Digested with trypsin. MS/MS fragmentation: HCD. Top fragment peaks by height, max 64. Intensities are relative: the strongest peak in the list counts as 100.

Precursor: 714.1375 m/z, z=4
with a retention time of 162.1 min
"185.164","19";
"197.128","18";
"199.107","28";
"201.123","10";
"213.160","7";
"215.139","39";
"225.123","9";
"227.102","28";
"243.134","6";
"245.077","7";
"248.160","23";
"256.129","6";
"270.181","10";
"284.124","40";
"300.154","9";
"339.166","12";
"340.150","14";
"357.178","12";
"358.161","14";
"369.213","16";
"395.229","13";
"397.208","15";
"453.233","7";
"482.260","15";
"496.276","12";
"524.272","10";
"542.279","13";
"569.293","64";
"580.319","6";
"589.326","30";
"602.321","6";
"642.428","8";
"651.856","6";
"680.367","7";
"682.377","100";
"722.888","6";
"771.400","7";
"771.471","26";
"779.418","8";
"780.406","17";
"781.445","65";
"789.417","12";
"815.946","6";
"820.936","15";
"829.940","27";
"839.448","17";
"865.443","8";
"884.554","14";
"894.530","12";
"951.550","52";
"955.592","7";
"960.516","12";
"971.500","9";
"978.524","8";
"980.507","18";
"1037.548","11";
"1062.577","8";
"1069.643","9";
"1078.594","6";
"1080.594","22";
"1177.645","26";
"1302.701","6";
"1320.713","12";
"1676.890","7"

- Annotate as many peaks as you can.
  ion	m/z
y2 +TK	248.160
y3 +F	395.229
y4 +S	482.260
y5 +S	569.293
y6 +I	682.377
y7 +V	781.445
y8 +L	894.530
y9 +G	951.550
y10 +E	1080.594
y11 +P	1177.645
y11++	589.326
b2 +EI	243.134
b3 +D	358.161
b5 +LA	542.279
b8 +VHS	865.443
b9 +L	978.524
b12 +KDV	1320.713
b16	1676.890
b19++ +PEG	980.507
y10-H2O	1062.577
y11-H2O++	580.319
b2-H2O	225.123
b3-H2O	340.150
b4-H2O	453.233
b5-H2O	524.272
b9-H2O	960.516
b11-H2O++	602.321
b12-H2O	1302.701
b12-H2O++	651.856
b15-H2O++	779.418
b16-H2O++	829.940
b19-H2O++	971.500
a2	215.139
LV-CO internal	185.164
VP internal	197.128
PT internal	199.107
SL internal	201.123
LV internal	213.160
PE internal	227.102
PTG internal	256.129
GLV internal	270.181
PEG internal	284.124
DLA internal	300.154
PTGT internal	357.178
PEGL internal	397.208
PEGLV internal	496.276

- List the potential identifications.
  #1 EIDLAVHSLKDVPTGTPEGLVISSFTK (prob. 99%)

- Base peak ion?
  At m/z 682.377: y6, corresponding to the last 6 residues (ISSFTK), charge 1+.

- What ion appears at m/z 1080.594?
  mz=1080.594; ion=y10; description=the last 10 residues (EGLVISSFTK), charge 1+

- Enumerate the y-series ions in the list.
  y2, y3, y4, y5, y6, y7, y8, y9, y10 and y11.